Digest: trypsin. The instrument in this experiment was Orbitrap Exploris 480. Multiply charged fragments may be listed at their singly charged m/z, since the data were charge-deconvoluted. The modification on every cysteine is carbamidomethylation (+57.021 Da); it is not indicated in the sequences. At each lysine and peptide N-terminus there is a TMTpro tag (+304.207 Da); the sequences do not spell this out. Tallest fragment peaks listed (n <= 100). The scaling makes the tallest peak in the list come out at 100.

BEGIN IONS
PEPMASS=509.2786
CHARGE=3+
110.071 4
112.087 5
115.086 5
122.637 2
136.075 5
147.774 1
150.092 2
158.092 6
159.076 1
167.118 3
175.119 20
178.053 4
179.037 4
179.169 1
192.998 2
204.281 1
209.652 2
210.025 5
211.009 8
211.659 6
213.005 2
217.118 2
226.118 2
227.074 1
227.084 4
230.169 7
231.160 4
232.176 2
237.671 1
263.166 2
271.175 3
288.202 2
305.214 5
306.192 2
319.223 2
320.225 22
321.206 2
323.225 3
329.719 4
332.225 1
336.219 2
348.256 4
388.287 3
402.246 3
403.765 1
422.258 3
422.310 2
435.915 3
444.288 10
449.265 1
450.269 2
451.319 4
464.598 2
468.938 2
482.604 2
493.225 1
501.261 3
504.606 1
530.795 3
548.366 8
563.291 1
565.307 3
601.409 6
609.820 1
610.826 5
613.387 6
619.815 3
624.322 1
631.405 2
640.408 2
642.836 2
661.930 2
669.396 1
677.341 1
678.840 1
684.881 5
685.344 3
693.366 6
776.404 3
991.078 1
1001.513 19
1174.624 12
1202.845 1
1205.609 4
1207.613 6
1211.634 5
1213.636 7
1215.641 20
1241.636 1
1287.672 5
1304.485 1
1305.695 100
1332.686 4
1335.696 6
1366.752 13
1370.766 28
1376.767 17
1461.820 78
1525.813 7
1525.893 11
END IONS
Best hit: RPQM(ox)QYNLR, 90%
Mods: oxidation on M4; Molecular formula: C59[13C]7H109N19[15N]2O18S; Matched intensity: 17%; Neutral mass: 1524.814 Da; Order taken from the database: P2-M4
Fragment annotation:
m/z 112.087: imm R-NH3
m/z 136.075: imm Y
m/z 158.092: y1-NH3
m/z 175.119: y1
m/z 231.160: b1++
m/z 271.175: y2-NH3
m/z 288.202: y2
m/z 305.214: intact tag
m/z 402.246: y3
m/z 565.307: y4
m/z 619.815: b7++
m/z 669.396: b3-NH3
m/z 693.366: y5
m/z 776.404: y6-CH4SO
m/z 1001.513: y8-CH4SO
m/z 1174.624: b7-CH4SO
m/z 1525.813: parent